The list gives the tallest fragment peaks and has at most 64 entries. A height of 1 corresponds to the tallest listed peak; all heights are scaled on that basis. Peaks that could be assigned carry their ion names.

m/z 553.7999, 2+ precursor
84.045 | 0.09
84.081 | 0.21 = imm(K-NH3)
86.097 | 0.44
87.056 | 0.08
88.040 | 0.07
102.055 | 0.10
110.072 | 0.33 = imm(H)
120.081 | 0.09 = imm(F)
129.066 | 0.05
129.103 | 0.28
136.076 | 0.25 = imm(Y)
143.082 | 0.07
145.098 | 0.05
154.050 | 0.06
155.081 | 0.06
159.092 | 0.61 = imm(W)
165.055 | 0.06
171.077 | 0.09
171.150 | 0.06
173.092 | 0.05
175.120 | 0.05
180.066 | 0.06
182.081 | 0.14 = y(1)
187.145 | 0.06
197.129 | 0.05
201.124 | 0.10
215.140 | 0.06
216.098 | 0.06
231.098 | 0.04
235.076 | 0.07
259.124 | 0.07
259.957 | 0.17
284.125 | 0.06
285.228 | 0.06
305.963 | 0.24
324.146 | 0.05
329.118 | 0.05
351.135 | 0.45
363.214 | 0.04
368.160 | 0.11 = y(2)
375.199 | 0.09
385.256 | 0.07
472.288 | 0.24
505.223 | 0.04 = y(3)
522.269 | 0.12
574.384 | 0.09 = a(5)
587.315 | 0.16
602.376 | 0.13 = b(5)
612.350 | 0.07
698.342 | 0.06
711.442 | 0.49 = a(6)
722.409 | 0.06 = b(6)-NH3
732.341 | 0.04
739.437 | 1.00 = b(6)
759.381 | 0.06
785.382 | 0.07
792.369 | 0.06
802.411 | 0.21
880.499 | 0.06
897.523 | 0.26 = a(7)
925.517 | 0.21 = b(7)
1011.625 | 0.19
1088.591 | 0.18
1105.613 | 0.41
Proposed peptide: KRAFVHWY (85%)
Modifications: none; Molecular formula: C55H75N15O10; Calculated monoisotopic mass: 1105.5821 Da; Matched intensity: 43%; Stretches of unproven order: K1-V5

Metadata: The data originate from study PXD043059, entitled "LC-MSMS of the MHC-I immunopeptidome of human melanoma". The sample is from Homo sapiens. Conditions of this sample: extract: MHC class I immunoprecipitated peptides. A protease was not used on the sample before the peptides were measured. The mass spectrometer was orbitrap.